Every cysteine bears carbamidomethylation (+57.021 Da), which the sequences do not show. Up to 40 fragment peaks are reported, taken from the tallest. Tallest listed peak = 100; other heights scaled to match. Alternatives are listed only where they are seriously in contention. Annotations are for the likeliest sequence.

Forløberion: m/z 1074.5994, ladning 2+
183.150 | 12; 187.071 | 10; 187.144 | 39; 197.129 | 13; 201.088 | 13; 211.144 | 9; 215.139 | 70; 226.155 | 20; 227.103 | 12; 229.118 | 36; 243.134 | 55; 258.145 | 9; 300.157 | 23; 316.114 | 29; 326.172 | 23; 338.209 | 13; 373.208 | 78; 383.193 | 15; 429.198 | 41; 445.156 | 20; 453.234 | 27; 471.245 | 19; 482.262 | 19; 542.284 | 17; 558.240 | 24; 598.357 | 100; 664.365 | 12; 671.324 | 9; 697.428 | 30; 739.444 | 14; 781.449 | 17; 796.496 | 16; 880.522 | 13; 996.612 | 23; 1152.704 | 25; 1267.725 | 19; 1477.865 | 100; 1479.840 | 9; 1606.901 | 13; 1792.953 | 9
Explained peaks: 373.21 (y_3 +PEK); 598.36 (y_5 +PK); 697.43 (y_6 +V); 796.50 (y_7 +V); 996.61 (y_9 +SI); 1152.70 (y_11 +GV); 1267.73 (y_12 +D); 1477.87 (y_14 +PI); 739.44 (y_14^2+); 1606.90 (y_15 +E); 1792.95 (y_17 +DA); 243.13 (b_2 +EI); 471.25 (b_4 +ID); 542.28 (b_5 +A); 671.32 (b_6 +E); 258.15 (y_2-H2O); 338.21 (b_3-H2O); 453.23 (b_4-H2O); 215.14 (a_2); 183.15 (internal PI-CO); 187.07 (internal DA); 197.13 (internal VP); 201.09 (internal AE); 211.14 (internal PI); 226.16 (internal PK); 227.10 (internal EP); 229.12 (internal ID); 300.16 (internal IDA); 316.11 (internal DAE); 326.17 (internal PID); 383.19 (internal PIDG); 429.20 (internal IDAE); 482.26 (internal PIDGV)
ID: EIIDAEPIDGVSIVVPKPEK
ID confidence: 0.99
Elemental formula: C97H162N22O32
Monoisotopic mass: 2147.1726 Da
Mass error: +5.4 ppm
Share of listed intensity explained: 87%
Bond coverage: 12 of 19
Protein: Nucleolar protein 16 (nol-16, Q94402)
Species: Caenorhabditis elegans
Order not fixed by the main ion series: E1-I2, P7-I8, G10-V11, S12-I13, P16-K17, P18-K20

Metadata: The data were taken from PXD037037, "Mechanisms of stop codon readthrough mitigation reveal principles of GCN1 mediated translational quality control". Species in the dataset: Caenorhabditis elegans and Homo sapiens. Peptides were generated by digestion with trypsin. Instrument: Q Exactive HF, HCD.